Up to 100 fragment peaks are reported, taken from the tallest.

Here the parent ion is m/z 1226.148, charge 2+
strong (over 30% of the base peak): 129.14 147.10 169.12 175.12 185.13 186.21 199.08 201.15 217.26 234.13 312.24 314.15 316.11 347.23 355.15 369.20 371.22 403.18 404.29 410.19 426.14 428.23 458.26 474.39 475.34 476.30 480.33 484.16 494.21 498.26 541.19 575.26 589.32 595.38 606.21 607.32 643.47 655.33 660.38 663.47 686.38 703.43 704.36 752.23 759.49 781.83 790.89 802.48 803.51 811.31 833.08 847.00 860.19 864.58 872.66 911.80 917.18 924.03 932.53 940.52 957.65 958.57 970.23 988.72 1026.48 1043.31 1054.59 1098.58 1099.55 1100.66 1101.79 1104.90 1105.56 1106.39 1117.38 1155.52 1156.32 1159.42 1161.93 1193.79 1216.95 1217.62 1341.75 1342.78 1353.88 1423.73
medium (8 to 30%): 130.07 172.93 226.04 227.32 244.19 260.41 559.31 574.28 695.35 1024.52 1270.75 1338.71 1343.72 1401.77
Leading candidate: AFKEVEEHQGPVEVLVANAGISK
Assignment confidence: secure
Close rivals: -
Modified residues: none
Cleavages seen: 14 of 22
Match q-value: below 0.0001
Taxon: Mycolicibacterium smegmatis
Measured neutral mass: 2450.281 Da
Order not fixed by the main ion series: A1-E4, E7-Q9, P11-V12, E13-V14, G20-I21
Marked peaks: 129.14 is y(1)-H2O+; 147.10 is y(1)+; 201.15 is b(2)-H2O+; 234.13 is y(2)+; 347.23 is y(3)+ or b(3)+; 404.29 is y(4)+; 475.34 is y(5)+; 575.26 is b(5)+; 589.32 is y(6)+; 660.38 is y(7)+; 686.38 is b(6)-H2O+; 704.36 is b(6)+; 759.49 is y(8)+; 872.66 is y(9)+; 988.72 is y(19)++; 1024.52 is b(19)++; 1098.58 is b(9)+; 1099.55 is b(9)+ iso1; 1100.66 is y(11)+; 1155.52 is b(10)+; 1156.32 is b(10)+ iso1; 1216.95 is precursor-H2O++; 1353.88 is y(14)+

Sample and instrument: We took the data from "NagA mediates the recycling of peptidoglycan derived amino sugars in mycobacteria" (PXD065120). Sample: Mycolicibacterium smegmatis. Conditions of this sample: material: whole cells; medium: Middlebrook 7H9; time: mid-exponential phase (OD600 0.8); genotype: nagA deletion mutant. Protein digestion was performed with trypsin. Acquisition instrument: Orbitrap Fusion. Expect fragment mass errors of up to 0.5 m/z.